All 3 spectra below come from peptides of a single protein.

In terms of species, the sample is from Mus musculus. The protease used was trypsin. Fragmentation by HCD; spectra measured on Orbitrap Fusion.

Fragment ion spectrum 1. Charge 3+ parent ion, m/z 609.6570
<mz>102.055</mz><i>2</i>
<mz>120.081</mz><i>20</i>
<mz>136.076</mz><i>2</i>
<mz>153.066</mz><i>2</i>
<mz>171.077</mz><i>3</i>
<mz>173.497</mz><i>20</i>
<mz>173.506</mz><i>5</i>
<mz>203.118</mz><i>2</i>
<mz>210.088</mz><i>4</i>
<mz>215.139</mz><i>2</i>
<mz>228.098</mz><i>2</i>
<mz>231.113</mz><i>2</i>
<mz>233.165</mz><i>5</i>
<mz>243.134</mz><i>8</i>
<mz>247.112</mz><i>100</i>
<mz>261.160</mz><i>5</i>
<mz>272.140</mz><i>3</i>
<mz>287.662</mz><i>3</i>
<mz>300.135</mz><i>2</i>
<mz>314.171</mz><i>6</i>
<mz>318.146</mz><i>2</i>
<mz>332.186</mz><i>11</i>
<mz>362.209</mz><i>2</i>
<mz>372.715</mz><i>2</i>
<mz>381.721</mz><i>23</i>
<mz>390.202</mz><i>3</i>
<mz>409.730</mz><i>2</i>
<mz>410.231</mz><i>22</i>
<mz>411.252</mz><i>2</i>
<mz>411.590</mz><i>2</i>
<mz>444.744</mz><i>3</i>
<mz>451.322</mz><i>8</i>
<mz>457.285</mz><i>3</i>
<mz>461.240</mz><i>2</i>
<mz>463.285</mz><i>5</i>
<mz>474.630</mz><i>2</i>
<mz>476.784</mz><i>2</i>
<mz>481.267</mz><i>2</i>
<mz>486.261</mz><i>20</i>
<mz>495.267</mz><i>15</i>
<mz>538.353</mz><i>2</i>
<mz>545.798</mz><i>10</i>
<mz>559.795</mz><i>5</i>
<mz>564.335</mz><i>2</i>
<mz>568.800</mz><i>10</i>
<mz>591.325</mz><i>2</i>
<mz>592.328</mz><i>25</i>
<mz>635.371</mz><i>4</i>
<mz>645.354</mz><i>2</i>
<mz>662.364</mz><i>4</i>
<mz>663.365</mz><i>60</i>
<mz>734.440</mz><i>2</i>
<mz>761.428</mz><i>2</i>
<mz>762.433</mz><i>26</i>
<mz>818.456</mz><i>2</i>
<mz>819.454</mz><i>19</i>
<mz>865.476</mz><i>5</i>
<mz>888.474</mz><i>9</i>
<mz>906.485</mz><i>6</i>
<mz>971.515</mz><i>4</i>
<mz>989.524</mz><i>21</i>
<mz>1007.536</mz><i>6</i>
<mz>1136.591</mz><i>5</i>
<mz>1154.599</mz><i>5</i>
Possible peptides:
- [TMTpro]-GTEAVGSTFLEAIPM [very high]
Ion assignments:
<mz>102.055</mz><i>2</i> = imm E
<mz>120.081</mz><i>20</i> = imm F
<mz>136.076</mz><i>2</i> = ?
<mz>153.066</mz><i>2</i> = ?
<mz>171.077</mz><i>3</i> = ?
<mz>173.497</mz><i>20</i> = ?
<mz>173.506</mz><i>5</i> = ?
<mz>203.118</mz><i>2</i> = ?
<mz>210.088</mz><i>4</i> = ?
<mz>215.139</mz><i>2</i> = int(LE-CO)
<mz>228.098</mz><i>2</i> = ?
<mz>231.113</mz><i>2</i> = ?
<mz>233.165</mz><i>5</i> = int(FL-CO)
<mz>243.134</mz><i>8</i> = int(LE)
<mz>247.112</mz><i>100</i> = y2
<mz>261.160</mz><i>5</i> = int(FL)
<mz>272.140</mz><i>3</i> = ?
<mz>287.662</mz><i>3</i> = ?
<mz>300.135</mz><i>2</i> = ?
<mz>314.171</mz><i>6</i> = int(LEA)
<mz>318.146</mz><i>2</i> = ?
<mz>332.186</mz><i>11</i> = ?
<mz>362.209</mz><i>2</i> = int(TFL)
<mz>372.715</mz><i>2</i> = ?
<mz>381.721</mz><i>23</i> = ?
<mz>390.202</mz><i>3</i> = int(FLE)
<mz>409.730</mz><i>2</i> = ?
<mz>410.231</mz><i>22</i> = ?
<mz>411.252</mz><i>2</i> = ?
<mz>411.590</mz><i>2</i> = ?
<mz>444.744</mz><i>3</i> = ?
<mz>451.322</mz><i>8</i> = ?
<mz>457.285</mz><i>3</i> = ?
<mz>461.240</mz><i>2</i> = int(FLEA)
<mz>463.285</mz><i>5</i> = b2
<mz>474.630</mz><i>2</i> = ?
<mz>476.784</mz><i>2</i> = ?
<mz>481.267</mz><i>2</i> = ?
<mz>486.261</mz><i>20</i> = ?
<mz>495.267</mz><i>15</i> = ?
<mz>538.353</mz><i>2</i> = ?
<mz>545.798</mz><i>10</i> = ?
<mz>559.795</mz><i>5</i> = ?
<mz>564.335</mz><i>2</i> = a3
<mz>568.800</mz><i>10</i> = ?
<mz>591.325</mz><i>2</i> = ?
<mz>592.328</mz><i>25</i> = b3
<mz>635.371</mz><i>4</i> = a4
<mz>645.354</mz><i>2</i> = b4-H2O
<mz>662.364</mz><i>4</i> = ?
<mz>663.365</mz><i>60</i> = b4
<mz>734.440</mz><i>2</i> = a5
<mz>761.428</mz><i>2</i> = ?
<mz>762.433</mz><i>26</i> = b5
<mz>818.456</mz><i>2</i> = ?
<mz>819.454</mz><i>19</i> = b6
<mz>865.476</mz><i>5</i> = ?
<mz>888.474</mz><i>9</i> = b7-H2O
<mz>906.485</mz><i>6</i> = b7
<mz>971.515</mz><i>4</i> = ?
<mz>989.524</mz><i>21</i> = b8-H2O
<mz>1007.536</mz><i>6</i> = b8
<mz>1136.591</mz><i>5</i> = b9-H2O
<mz>1154.599</mz><i>5</i> = b9

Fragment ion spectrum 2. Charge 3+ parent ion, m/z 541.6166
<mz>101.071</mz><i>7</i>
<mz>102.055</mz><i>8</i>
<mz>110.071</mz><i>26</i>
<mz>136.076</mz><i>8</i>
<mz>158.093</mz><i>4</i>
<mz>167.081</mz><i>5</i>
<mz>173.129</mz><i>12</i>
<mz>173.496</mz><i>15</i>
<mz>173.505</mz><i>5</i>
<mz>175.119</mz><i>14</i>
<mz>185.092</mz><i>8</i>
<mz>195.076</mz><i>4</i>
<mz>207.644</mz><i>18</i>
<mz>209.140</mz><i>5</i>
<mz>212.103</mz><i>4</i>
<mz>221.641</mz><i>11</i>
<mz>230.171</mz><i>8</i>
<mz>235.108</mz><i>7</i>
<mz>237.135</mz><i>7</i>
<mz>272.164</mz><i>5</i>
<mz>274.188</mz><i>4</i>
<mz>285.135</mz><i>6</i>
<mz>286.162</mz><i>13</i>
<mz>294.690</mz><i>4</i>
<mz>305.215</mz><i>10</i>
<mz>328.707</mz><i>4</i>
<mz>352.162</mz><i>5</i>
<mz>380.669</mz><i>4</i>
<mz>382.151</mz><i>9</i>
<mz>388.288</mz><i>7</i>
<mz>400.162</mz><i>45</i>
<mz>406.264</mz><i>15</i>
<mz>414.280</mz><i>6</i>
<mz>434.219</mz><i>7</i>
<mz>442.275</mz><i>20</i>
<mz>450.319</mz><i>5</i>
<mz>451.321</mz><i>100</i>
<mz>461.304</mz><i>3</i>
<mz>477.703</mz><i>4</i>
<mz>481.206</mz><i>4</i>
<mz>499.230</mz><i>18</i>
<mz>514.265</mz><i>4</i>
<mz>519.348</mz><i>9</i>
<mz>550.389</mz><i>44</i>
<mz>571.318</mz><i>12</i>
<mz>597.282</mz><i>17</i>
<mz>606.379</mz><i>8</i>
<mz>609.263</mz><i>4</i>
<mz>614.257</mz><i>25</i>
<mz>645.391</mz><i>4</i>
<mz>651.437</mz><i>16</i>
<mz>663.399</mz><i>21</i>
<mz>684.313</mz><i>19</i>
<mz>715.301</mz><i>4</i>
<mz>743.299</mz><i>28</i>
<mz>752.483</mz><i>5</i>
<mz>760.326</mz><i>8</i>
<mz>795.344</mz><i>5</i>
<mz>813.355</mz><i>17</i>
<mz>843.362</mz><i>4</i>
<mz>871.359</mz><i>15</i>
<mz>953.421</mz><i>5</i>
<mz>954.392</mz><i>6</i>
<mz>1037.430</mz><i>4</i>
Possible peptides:
- DFHVDEQTTVK[TMTpro] [very high]
Ion assignments:
<mz>101.071</mz><i>7</i> = imm Q
<mz>102.055</mz><i>8</i> = imm E
<mz>110.071</mz><i>26</i> = imm H
<mz>136.076</mz><i>8</i> = ?
<mz>158.093</mz><i>4</i> = ?
<mz>167.081</mz><i>5</i> = ?
<mz>173.129</mz><i>12</i> = ?
<mz>173.496</mz><i>15</i> = ?
<mz>173.505</mz><i>5</i> = ?
<mz>175.119</mz><i>14</i> = ?
<mz>185.092</mz><i>8</i> = ?
<mz>195.076</mz><i>4</i> = ?
<mz>207.644</mz><i>18</i> = ?
<mz>209.140</mz><i>5</i> = int(HV-CO)
<mz>212.103</mz><i>4</i> = ?
<mz>221.641</mz><i>11</i> = ?
<mz>230.171</mz><i>8</i> = ?
<mz>235.108</mz><i>7</i> = a2
<mz>237.135</mz><i>7</i> = int(HV)
<mz>272.164</mz><i>5</i> = ?
<mz>274.188</mz><i>4</i> = ?
<mz>285.135</mz><i>6</i> = int(FH)
<mz>286.162</mz><i>13</i> = ?
<mz>294.690</mz><i>4</i> = ?
<mz>305.215</mz><i>10</i> = cleaved tag
<mz>328.707</mz><i>4</i> = ?
<mz>352.162</mz><i>5</i> = int(HVD)
<mz>380.669</mz><i>4</i> = ?
<mz>382.151</mz><i>9</i> = b3-H2O
<mz>388.288</mz><i>7</i> = ?
<mz>400.162</mz><i>45</i> = b3
<mz>406.264</mz><i>15</i> = ?
<mz>414.280</mz><i>6</i> = ?
<mz>434.219</mz><i>7</i> = ?
<mz>442.275</mz><i>20</i> = ?
<mz>450.319</mz><i>5</i> = ?
<mz>451.321</mz><i>100</i> = y1
<mz>461.304</mz><i>3</i> = ?
<mz>477.703</mz><i>4</i> = b8-H2O 2+
<mz>481.206</mz><i>4</i> = int(HVDE)
<mz>499.230</mz><i>18</i> = b4
<mz>514.265</mz><i>4</i> = ?
<mz>519.348</mz><i>9</i> = ?
<mz>550.389</mz><i>44</i> = y2
<mz>571.318</mz><i>12</i> = ?
<mz>597.282</mz><i>17</i> = ?
<mz>606.379</mz><i>8</i> = ?
<mz>609.263</mz><i>4</i> = ?
<mz>614.257</mz><i>25</i> = b5
<mz>645.391</mz><i>4</i> = ?
<mz>651.437</mz><i>16</i> = y3
<mz>663.399</mz><i>21</i> = ?
<mz>684.313</mz><i>19</i> = ?
<mz>715.301</mz><i>4</i> = a6
<mz>743.299</mz><i>28</i> = b6
<mz>752.483</mz><i>5</i> = y4
<mz>760.326</mz><i>8</i> = ?
<mz>795.344</mz><i>5</i> = ?
<mz>813.355</mz><i>17</i> = ?
<mz>843.362</mz><i>4</i> = a7
<mz>871.359</mz><i>15</i> = b7
<mz>953.421</mz><i>5</i> = ?
<mz>954.392</mz><i>6</i> = b8-H2O
<mz>1037.430</mz><i>4</i> = ?

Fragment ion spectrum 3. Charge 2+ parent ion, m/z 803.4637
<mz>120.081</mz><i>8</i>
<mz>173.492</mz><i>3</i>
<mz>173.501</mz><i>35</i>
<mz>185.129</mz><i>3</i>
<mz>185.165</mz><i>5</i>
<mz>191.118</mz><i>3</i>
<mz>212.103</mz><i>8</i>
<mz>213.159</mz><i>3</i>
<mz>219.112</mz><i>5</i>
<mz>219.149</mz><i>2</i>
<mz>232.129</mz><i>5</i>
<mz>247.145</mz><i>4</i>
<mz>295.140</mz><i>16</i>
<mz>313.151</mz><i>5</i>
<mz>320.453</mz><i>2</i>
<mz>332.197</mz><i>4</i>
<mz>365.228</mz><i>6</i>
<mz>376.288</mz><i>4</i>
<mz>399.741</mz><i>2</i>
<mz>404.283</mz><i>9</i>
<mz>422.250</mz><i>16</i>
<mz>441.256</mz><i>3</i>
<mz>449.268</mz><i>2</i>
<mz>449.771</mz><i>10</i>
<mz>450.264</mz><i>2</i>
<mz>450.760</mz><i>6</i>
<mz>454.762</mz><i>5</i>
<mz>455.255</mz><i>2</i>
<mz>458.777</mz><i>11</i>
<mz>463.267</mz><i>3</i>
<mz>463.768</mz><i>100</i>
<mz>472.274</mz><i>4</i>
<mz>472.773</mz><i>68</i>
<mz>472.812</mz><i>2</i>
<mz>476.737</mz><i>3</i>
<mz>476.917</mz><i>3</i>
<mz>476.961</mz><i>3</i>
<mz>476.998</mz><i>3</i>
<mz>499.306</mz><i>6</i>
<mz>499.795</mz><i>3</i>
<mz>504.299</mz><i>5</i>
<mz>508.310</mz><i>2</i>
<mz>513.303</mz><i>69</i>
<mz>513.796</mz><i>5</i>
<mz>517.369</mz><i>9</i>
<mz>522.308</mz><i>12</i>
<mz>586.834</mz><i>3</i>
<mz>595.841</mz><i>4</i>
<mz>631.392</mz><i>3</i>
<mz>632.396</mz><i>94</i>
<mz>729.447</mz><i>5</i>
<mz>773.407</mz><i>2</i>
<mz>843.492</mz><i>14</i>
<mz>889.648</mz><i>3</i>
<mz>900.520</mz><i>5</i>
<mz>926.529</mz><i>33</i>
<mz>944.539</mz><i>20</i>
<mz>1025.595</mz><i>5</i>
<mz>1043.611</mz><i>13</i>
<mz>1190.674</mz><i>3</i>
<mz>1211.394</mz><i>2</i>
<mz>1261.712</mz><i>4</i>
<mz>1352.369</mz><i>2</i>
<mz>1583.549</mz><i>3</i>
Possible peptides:
- [TMTpro]-VLDPNTVFALVN [very high]
Ion assignments:
<mz>120.081</mz><i>8</i> = imm F
<mz>173.492</mz><i>3</i> = ?
<mz>173.501</mz><i>35</i> = ?
<mz>185.129</mz><i>3</i> = ?
<mz>185.165</mz><i>5</i> = ?
<mz>191.118</mz><i>3</i> = ?
<mz>212.103</mz><i>8</i> = ?
<mz>213.159</mz><i>3</i> = ?
<mz>219.112</mz><i>5</i> = ?
<mz>219.149</mz><i>2</i> = ?
<mz>232.129</mz><i>5</i> = y2
<mz>247.145</mz><i>4</i> = ?
<mz>295.140</mz><i>16</i> = int(PNT-H2O)
<mz>313.151</mz><i>5</i> = int(PNT)
<mz>320.453</mz><i>2</i> = ?
<mz>332.197</mz><i>4</i> = int(FAL)
<mz>365.228</mz><i>6</i> = ?
<mz>376.288</mz><i>4</i> = a1
<mz>399.741</mz><i>2</i> = ?
<mz>404.283</mz><i>9</i> = b1
<mz>422.250</mz><i>16</i> = ?
<mz>441.256</mz><i>3</i> = ?
<mz>449.268</mz><i>2</i> = ?
<mz>449.771</mz><i>10</i> = ?
<mz>450.264</mz><i>2</i> = ?
<mz>450.760</mz><i>6</i> = ?
<mz>454.762</mz><i>5</i> = ?
<mz>455.255</mz><i>2</i> = ?
<mz>458.777</mz><i>11</i> = ?
<mz>463.267</mz><i>3</i> = ?
<mz>463.768</mz><i>100</i> = ?
<mz>472.274</mz><i>4</i> = ?
<mz>472.773</mz><i>68</i> = ?
<mz>472.812</mz><i>2</i> = ?
<mz>476.737</mz><i>3</i> = ?
<mz>476.917</mz><i>3</i> = ?
<mz>476.961</mz><i>3</i> = ?
<mz>476.998</mz><i>3</i> = ?
<mz>499.306</mz><i>6</i> = ?
<mz>499.795</mz><i>3</i> = ?
<mz>504.299</mz><i>5</i> = ?
<mz>508.310</mz><i>2</i> = ?
<mz>513.303</mz><i>69</i> = ?
<mz>513.796</mz><i>5</i> = ?
<mz>517.369</mz><i>9</i> = b2
<mz>522.308</mz><i>12</i> = ?
<mz>586.834</mz><i>3</i> = ?
<mz>595.841</mz><i>4</i> = ?
<mz>631.392</mz><i>3</i> = ?
<mz>632.396</mz><i>94</i> = b3
<mz>729.447</mz><i>5</i> = b4
<mz>773.407</mz><i>2</i> = ?
<mz>843.492</mz><i>14</i> = b5
<mz>889.648</mz><i>3</i> = ?
<mz>900.520</mz><i>5</i> = ?
<mz>926.529</mz><i>33</i> = b6-H2O
<mz>944.539</mz><i>20</i> = b6
<mz>1025.595</mz><i>5</i> = b7-H2O
<mz>1043.611</mz><i>13</i> = b7
<mz>1190.674</mz><i>3</i> = b8
<mz>1211.394</mz><i>2</i> = ?
<mz>1261.712</mz><i>4</i> = b9
<mz>1352.369</mz><i>2</i> = ?
<mz>1583.549</mz><i>3</i> = ?

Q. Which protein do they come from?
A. Alpha-1-antiproteinase (SERPINA1, P34955, Bos taurus).

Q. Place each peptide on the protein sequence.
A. VLDPNTVFALVN (197-208), DFHVDEQTTVK (229-239), GTEAVGSTFLEAIPM (366-380).

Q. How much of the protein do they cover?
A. The peptides include 38 of the 416 residues of the protein (9%).